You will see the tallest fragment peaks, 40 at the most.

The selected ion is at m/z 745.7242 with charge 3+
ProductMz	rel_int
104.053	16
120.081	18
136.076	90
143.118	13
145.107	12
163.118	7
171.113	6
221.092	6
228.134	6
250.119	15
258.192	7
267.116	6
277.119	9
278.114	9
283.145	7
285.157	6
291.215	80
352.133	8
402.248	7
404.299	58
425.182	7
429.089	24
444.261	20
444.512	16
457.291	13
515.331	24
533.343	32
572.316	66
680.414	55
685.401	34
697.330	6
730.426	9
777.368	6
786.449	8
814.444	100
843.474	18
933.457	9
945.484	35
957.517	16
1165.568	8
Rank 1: (itraq4)-IAQDLEMYGINYFEIK(itraq4) (prob. 99%)
Molecular formula: C98[13C]6H159N21[15N]2O29S; Error: -1.3 ppm; Share of listed intensity explained: 86%; Cleavages seen: 13 of 15; Taxon: Homo sapiens; Precursor neutral mass: 2234.151 Da; Residues the ladder does not order: A2-Q3, Y8-G9
Labelled peaks:
* 814.444 = b6
* 136.076 = Imm-Y
* 291.215 = y1
* 572.316 = b4
* 404.299 = y2
* 680.414 = y4
* 945.484 = b7
* 685.401 = b5
* 533.343 = y3
* 515.331 = y3-H2O
* 120.081 = Imm-F
* 843.474 = y5
* 104.053 = Imm-M
* 957.517 = y6
* 250.119 = internal NY-CO
* 457.291 = b3
* 143.118 = internal GI-CO
* 277.119 = internal FE
* 278.114 = internal NY
* 1165.568 = b9
* 786.449 = a6
* 352.133 = internal MYG
* 425.182 = internal NYF
* 258.192 = b1
* 171.113 = internal GI
* 221.092 = internal YG
* 285.157 = internal GIN
* 228.134 = internal IN

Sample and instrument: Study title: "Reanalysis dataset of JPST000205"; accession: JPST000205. The sample originates from Homo sapiens. The sample: strain: HCT116; material: cells; health: colorectal cancer; itraq mix: metastatic clone (116, 117) vs non-metastatic parent clone (114, 115). The sample was digested using trypsin. Acquisition was done on LTQ Orbitrap Velos.